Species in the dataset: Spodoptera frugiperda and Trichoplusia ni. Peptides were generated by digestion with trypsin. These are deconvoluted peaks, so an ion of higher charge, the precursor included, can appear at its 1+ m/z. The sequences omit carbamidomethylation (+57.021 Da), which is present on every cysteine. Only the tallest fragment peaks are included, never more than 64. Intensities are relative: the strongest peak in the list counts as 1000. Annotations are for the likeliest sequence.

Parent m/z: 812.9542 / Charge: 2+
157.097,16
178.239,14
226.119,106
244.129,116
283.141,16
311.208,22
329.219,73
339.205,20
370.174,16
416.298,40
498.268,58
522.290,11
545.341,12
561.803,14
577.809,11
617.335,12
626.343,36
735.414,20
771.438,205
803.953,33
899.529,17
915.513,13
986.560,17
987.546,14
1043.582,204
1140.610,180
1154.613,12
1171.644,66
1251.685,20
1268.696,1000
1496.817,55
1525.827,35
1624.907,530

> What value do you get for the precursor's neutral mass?
A neutral mass of 1623.894 Da follows from (m/z − 1.00728) × 2.

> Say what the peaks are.
y3: 416.298
y4: 545.341
y6: 771.438
y7: 899.529
y8: 986.560
y9: 1043.582
y9(2+): 522.290
y10: 1171.644
y11: 1268.696
y14: 1525.827
b2: 157.097
b3: 244.129
y10-NH3: 1154.613
y10-NH3(2+): 577.809
y11-NH3(2+): 626.343
b3-H2O: 226.119
b4-H2O: 339.205
p-H2O(2+): 803.953
p: 1624.907
int(PQG): 283.141
int(PQGS): 370.174
int(PQGSK): 498.268

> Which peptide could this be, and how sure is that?
VGSLPQGSKPEELRK
Chance of being right: 99%
Also possible: none found

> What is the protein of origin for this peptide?
RNA-binding protein 4.1 isoform X1 (LOC118275408, A0A2H1V535, Spodoptera frugiperda), residues 9 to 23; number of other genes with the same peptide: 1.

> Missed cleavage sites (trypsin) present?
1 missed, following R14.

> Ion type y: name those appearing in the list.
y3, y4, y6, y7, y8, y9, y10, y11 and y14.